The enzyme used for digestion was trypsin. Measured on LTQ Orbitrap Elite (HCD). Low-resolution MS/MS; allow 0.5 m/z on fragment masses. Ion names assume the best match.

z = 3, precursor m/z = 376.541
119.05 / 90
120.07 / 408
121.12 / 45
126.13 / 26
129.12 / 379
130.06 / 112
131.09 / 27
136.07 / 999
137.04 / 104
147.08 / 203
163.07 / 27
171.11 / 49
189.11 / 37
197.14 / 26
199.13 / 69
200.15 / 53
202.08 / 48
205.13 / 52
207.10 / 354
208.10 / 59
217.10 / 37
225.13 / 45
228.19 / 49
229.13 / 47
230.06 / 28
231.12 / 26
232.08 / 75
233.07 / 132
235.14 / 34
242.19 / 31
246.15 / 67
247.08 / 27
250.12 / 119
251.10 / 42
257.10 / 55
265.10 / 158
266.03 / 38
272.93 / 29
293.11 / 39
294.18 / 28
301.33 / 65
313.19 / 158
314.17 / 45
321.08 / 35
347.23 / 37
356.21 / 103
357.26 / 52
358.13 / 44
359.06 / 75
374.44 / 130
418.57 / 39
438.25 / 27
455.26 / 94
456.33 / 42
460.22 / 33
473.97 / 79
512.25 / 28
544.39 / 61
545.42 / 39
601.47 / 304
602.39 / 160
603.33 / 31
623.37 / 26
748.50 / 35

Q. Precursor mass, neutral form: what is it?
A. The value is 1126.601 Da, the product of (m/z − 1.00728) and 3.

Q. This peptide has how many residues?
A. Its length is 10 residues.

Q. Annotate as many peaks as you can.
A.
F immonium	120.07
y1-H2O	129.12
Y immonium	136.07
y1	147.08
y2-H2O	228.19
y2	246.15
a2	265.10
b2	293.11
y6²⁺	301.33
y3-H2O	356.21
y3 or y7²⁺	374.44
y5	544.39
y6	601.47
y6+i	602.39
y7	748.50

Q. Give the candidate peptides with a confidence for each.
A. YESFGGIKVK [secure]